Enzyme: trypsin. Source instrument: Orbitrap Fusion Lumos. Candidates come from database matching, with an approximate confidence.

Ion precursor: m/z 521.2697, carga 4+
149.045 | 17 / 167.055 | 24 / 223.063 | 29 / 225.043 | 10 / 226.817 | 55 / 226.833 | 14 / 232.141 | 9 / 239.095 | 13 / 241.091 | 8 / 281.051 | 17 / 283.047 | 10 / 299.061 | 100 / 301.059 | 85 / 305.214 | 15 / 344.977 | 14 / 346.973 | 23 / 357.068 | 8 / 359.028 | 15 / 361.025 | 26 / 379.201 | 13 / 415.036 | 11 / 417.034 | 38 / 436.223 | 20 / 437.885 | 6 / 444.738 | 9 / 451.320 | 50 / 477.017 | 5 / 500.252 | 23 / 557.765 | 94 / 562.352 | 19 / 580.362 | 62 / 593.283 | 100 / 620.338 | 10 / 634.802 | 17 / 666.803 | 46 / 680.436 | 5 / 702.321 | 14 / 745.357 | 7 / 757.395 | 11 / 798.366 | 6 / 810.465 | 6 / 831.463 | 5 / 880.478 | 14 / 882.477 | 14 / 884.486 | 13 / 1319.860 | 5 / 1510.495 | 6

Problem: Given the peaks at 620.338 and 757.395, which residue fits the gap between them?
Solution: That is a gap of 137.057, so it matches histidine (H) (residue mass 137.059).

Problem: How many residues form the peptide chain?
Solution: Residues: 12.

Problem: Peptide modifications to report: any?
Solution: Yes, the peptide has a TMTpro tag on the N-terminus, oxidation on M8 and a TMTpro tag on K12.

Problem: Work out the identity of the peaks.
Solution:
mz,ion
451.320,y1
580.362,y2
620.338,b2
757.395,b3
379.201,b3 2+
436.223,b4 2+
500.252,b5 2+
557.765,b6 2+
593.283,b7 2+
666.803,b8 2+
702.321,b9 2+
562.352,y2-H2O
880.478,y5-NH3
305.214,tag ion

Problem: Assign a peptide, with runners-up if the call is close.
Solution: [TMTpro]-WEHNQDAM[Oxidation]AVEK[TMTpro] [high]

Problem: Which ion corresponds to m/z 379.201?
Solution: At m/z 379.201: b3 2+, corresponding to the first 3 residues (WEH), charge 2+.